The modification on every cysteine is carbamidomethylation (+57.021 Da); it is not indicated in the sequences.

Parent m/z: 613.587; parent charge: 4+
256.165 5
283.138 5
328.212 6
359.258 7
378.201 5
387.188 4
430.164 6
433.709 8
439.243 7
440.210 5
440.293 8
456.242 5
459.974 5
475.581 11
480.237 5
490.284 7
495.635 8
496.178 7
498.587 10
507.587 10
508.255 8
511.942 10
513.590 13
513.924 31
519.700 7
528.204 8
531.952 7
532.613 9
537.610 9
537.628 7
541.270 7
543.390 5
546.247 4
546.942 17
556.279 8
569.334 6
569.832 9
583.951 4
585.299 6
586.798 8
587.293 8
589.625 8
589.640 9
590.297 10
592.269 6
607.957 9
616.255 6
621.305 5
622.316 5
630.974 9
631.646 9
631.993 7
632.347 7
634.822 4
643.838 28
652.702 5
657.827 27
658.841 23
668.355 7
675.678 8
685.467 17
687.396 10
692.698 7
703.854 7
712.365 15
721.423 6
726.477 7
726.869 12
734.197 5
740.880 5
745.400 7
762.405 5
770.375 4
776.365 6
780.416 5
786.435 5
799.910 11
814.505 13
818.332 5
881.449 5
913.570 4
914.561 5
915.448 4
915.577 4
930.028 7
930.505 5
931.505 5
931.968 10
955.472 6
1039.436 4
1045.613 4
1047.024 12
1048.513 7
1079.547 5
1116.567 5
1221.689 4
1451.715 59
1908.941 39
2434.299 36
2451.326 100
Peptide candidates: {"RITAWTGDRDAAHSVEAAIALVK": 0.90}
Modified residues: none
Elemental formula: C107H175N33O33
Share of listed intensity explained: 35%
Cleavages seen: 10 of 22
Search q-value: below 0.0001
Protein's organism: Caulobacter vibrioides
Stretches of unproven order: R1-G7, D8-D10, I19-A20, L21-K23
Interpreted peaks: AAI internal 256.17, y3 359.26, SVEA internal 387.19, b14+++ 513.59, y5 543.39, y11++ 569.33, b10++ 586.80, b16+++ 589.63, b11++ 622.32, b12++ 657.83, y7 685.47, b6-NH3 712.37, b7 786.44, y8 814.51, y9 913.57, b20++ 1047.02, b13 1451.72, b18 1908.94, p 2451.33

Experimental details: The sample material stems from Caulobacter vibrioides NA1000. Sample details: strain: NA1000; material: whole cells. Digestion: trypsin. Acquired on timsTOF Pro.